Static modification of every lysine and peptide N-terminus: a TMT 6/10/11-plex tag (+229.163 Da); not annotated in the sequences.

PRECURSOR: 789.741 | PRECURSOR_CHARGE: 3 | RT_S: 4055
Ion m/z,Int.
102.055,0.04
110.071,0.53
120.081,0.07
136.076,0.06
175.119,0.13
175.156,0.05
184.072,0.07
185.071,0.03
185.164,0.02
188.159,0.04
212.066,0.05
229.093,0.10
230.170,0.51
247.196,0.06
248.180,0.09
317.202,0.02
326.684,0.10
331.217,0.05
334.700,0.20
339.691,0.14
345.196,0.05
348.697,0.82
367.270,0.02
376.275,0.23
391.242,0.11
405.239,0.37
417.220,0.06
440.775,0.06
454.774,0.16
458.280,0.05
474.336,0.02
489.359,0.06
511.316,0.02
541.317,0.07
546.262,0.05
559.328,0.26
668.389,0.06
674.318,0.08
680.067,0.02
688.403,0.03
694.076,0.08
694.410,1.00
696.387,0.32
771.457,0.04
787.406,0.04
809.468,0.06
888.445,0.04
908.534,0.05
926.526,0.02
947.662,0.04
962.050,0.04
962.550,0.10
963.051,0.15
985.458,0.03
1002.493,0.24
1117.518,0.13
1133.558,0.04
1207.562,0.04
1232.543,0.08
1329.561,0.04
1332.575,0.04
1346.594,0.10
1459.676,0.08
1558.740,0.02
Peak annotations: 175.119 y1 +R, 417.220 y3 +QN, 546.262 y4 +E, 674.318 y5 +Q, 787.406 y6 +L, 888.445 y7 +T, 1002.493 y8 +N, 1117.518 y9 +N(+0.98), 1232.543 y10 +D, 1346.594 y11 +N, 1459.676 y12 +I, 1558.740 y13 +V, 345.196 b1 +D, 458.280 b2 +I, 559.328 b3 +T, 696.387 b4 +H, 348.697 b4 2+, 809.468 b5 +I, 405.239 b5 2+, 908.534 b6 +V, 454.774 b6 2+, 511.316 b7 2+ +I, 1329.561 y11-NH3, 541.317 b3-H2O, 339.691 b4-H2O 2+, 317.202 a1, 668.389 a4, 102.055 imm(E), 110.071 imm(H), 230.170 intact tag
Best hit: DITHIVINDN(+0.98)NTLQEQNR
Confidence: very high
Modified residues: deamidation on N10 | Share of listed intensity explained: 59% | Cleavages seen: 16 of 17 | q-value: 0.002 | Protein match: Reticulocyte binding protein homolog 4 (rh4, Q8MWH2) | Protein's organism: Plasmodium falciparum | Observed mass: 2366.201 Da

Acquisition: The analysed material came from Plasmodium falciparum. Experimental condition: material: schizont-infected erythrocytes; genotype: PfAIP-2xFKBP-GFP with mCherry-FRB-BirA* ligase; extract: streptavidin enrichment of biotinylated proteins; method: TMT labelling, nanoLC-MS/MS Q Exactive Plus, positive DDA; mixed samples: rapalog-treated and untreated. Proteolysis was carried out with trypsin.